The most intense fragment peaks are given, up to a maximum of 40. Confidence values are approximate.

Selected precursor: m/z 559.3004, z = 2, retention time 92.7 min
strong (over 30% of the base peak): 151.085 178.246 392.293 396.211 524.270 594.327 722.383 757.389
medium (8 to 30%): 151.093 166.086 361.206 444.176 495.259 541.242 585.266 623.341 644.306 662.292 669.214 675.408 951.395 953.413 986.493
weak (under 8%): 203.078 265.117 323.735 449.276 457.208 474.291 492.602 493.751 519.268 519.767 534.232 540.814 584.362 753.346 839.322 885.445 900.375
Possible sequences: {"FYALVQYTL": "99%"}
Chemical formula: C56H80N10O14; Precursor error: +0.6 ppm; Intensity explained: 43%; Protein's organism: Homo sapiens
Fragment annotation: 265.117: int(YT) | 396.211: y(3) | 495.259: b(4) | 524.270: y(4) | 594.327: b(5) | 623.341: y(5) | 722.383: b(6) | 885.445: b(7) | 986.493: b(8)
Probable co-eluting peptide: AEWFQAGYF (2+), giving 166.086: y(1) | 457.208: y(4) | 534.232: b(4) | 585.266: y(5) | 662.292: b(5) | 953.413: b(8)

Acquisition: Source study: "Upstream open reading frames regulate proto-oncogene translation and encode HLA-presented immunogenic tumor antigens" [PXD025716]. Sampled organism(s): Homo sapiens. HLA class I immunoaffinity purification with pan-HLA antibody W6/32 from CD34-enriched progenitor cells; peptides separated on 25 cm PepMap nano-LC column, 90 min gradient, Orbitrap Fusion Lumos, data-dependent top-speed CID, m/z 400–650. Sample conditions: material: CD34-enriched hematopoietic progenitor cells from mobilized blood; clinical group: benign (no hematological malignancy); extract: HLA class I peptides (W6/32 immunoaffinity); method: nano-LC-MS/MS, Orbitrap Fusion Lumos, CID, positive. No protease digestion was performed before the peptides were measured. Fragmentation technique: CID.